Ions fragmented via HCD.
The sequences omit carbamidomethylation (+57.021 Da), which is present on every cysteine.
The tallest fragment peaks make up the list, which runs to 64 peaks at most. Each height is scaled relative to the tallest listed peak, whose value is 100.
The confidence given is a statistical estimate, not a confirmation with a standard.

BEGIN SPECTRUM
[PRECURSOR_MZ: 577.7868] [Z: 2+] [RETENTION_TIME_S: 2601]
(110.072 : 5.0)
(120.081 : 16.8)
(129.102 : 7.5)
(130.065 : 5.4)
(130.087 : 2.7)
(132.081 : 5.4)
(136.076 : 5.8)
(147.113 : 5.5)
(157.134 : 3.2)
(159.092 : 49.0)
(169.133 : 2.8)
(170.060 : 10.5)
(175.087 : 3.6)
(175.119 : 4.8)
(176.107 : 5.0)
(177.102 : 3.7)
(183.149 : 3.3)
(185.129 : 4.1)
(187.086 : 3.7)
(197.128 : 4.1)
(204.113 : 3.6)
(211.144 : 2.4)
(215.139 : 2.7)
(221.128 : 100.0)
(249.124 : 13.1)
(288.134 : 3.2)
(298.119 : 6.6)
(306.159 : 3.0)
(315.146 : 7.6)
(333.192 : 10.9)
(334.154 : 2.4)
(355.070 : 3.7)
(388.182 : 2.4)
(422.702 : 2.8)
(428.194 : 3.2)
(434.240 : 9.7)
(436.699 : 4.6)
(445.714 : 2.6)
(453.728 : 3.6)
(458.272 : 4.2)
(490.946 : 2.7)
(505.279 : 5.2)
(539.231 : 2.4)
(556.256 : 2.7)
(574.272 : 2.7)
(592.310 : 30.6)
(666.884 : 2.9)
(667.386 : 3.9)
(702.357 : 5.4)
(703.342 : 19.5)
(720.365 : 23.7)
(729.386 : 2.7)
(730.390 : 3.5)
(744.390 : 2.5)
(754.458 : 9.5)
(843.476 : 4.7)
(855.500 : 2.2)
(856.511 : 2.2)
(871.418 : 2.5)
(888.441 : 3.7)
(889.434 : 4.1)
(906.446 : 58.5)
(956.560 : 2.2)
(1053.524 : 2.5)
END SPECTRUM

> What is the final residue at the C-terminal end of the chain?
K, that is, lysine.

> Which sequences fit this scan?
{"TFWQSATWK": "very high"}

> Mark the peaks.
120.081 (imm F), 129.102 (y1-H2O), 130.087 (y1-NH3), 147.113 (y1), 159.092 (imm W), 221.128 (a2), 249.124 (b2), 288.134 (internal TW), 306.159 (internal FW-CO), 315.146 (internal WQ), 333.192 (y2), 334.154 (internal FW), 388.182 (internal QSAT), 434.240 (y3), 453.728 (y7^2), 505.279 (y4), 592.310 (y5), 702.357 (y6-H2O), 703.342 (y6-NH3), 720.365 (y6), 888.441 (y7-H2O), 906.446 (y7), 1053.524 (y8)

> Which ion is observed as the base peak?
m/z 221.128 is a2: the first 2 residues (TF), charge 1+, minus CO.

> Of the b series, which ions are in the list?
b2.

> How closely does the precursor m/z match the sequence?
Calculation gives m/z 577.7851, hence an error of +2.9 ppm.

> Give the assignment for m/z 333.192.
The identity of the m/z 333.192 peak is y2: the last 2 residues (WK), charge 1+.